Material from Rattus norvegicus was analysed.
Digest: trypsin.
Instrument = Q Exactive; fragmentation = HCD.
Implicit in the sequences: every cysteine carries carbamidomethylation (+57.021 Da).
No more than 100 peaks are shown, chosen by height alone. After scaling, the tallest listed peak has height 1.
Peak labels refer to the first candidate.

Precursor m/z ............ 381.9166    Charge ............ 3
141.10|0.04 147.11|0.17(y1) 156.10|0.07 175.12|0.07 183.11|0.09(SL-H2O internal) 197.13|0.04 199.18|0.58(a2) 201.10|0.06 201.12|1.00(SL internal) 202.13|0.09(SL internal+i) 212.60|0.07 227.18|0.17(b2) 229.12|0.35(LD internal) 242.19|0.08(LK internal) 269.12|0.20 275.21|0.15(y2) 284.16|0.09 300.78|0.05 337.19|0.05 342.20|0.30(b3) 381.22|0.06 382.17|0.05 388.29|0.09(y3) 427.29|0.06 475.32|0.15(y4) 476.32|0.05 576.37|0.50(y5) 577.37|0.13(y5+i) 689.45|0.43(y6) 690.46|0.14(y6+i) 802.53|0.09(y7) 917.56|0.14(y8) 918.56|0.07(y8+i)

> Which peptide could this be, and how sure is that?
#1 ILDIITSLKK	99%

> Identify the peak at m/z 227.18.
The peak at m/z 227.18 is assigned to b2, which represents the first 2 residues (IL), charge 1+.

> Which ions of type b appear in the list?
b2 and b3.